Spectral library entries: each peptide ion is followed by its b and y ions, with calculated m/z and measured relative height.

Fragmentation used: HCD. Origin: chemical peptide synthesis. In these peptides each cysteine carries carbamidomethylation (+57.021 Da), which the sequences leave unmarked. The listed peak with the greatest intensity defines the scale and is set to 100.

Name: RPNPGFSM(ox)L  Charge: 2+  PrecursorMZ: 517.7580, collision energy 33
    132.102:26 (y1)
    233.132:16 (b4^2+)
    254.161:34 (b2)
    261.643:22 (b5^2+)
    279.137:26 (y2)
    335.177:8 (b6^2+)
    366.169:14 (y3)
    368.204:55 (b3)
    378.693:13 (b7^2+)
    452.211:6 (b8^2+)
    522.278:67 (b5)
    667.312:14 (y6)
    669.347:100 (b6)
    756.379:85 (b7)
    903.414:46 (b8)

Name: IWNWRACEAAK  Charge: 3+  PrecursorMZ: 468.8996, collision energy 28
    147.113:5 (y1)
    218.150:3 (y2)
    289.187:3 (y3)
    300.171:6 (b2)
    403.203:1 (y7^2+)
    496.243:8 (y8^2+)
    553.264:75 (y9^2+)
    558.756:2 (b8^2+)
    646.304:100 (y10^2+)
    649.297:1 (y6)

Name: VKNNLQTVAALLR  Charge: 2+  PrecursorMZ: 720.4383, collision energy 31
    175.119:19 (y1)
    228.171:43 (b2)
    288.203:11 (y2)
    342.214:18 (b3)
    401.287:11 (y3)
    456.257:9 (b4)
    472.324:18 (y4)
    543.361:40 (y5)
    569.341:17 (b5)
    606.857:2 (y11^2+)
    642.430:27 (y6)
    670.904:77 (y12^2+)
    697.399:9 (b6)
    743.477:73 (y7)
    798.447:4 (b7)
    871.536:100 (y8)
    897.515:4 (b8)
    968.552:2 (b9)
    984.620:31 (y9)
    1039.589:2 (b10)
    1098.663:33 (y10)
    1152.674:2 (b11)
    1212.706:84 (y11)
    1265.758:2 (b12)

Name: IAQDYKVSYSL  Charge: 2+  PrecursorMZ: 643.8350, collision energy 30
    132.102:56 (y1)
    185.128:55 (b2)
    219.134:100 (y2)
    313.187:23 (b3)
    382.197:11 (y3)
    428.214:12 (b4)
    551.774:12 (y9^2+)
    568.298:5 (y5)
    591.277:11 (b5)
    696.393:22 (y6)
    719.372:4 (b6)
    818.441:9 (b7)
    859.456:22 (y7)
    905.473:12 (b8)
    974.483:44 (y8)
    1068.536:12 (b9)
    1102.542:18 (y9)
    1155.568:7 (b10)
    1173.579:14 (y10)